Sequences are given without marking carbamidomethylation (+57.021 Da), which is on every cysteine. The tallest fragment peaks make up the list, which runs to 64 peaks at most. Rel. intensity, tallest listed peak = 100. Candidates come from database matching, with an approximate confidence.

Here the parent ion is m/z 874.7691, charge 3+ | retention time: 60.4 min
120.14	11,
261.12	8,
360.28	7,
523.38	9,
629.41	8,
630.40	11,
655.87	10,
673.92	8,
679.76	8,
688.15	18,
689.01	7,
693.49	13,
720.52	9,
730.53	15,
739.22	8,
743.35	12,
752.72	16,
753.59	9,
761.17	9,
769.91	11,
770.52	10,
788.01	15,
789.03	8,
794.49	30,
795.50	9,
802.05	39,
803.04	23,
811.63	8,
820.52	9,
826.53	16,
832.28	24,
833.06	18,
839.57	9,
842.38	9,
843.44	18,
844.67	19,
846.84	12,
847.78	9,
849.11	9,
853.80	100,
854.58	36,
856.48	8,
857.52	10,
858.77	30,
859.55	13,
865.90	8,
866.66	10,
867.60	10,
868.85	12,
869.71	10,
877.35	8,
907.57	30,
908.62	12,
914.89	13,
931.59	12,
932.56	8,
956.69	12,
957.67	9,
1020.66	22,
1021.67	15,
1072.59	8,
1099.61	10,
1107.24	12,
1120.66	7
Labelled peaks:
a1 120.14
b2 261.12
b3 360.28
y5 523.38
b11^2 630.40
b12^2 688.15
y7 693.49
b13-H2O^2 743.35
b13^2 752.72
y8 794.49
y8 13C 795.50
b14^2 802.05
y16^2 846.84
b15^2 858.77
precursor-H2O^3 868.85
y9 907.57
y9 13C 908.62
b16^2 914.89
b8 931.59
b8 13C 932.56
b17-H2O^2 956.69
y10 1020.66
y10 13C 1021.67
b10 1099.61
Putative peptide: M(ox)LVGRDDKPACDEVIITGLGM(ox)ATK [almost certain]
Modifications: oxidation on M1 and oxidation on M21 | Molecular formula: C109H188N30O38S3 | Calculated mass: 2621.2863 Da | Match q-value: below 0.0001 | From protein: Alba 2 (TGME49_218820, A0A125YFQ8) | Protein's organism: Toxoplasma gondii | Observed mass: 2621.285 Da

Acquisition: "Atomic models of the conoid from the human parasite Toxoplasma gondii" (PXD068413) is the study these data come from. Source organism: Toxoplasma gondii. The peptides result from digestion with trypsin. Recorded on Orbitrap Eclipse. Fragment tolerance: 0.5 m/z.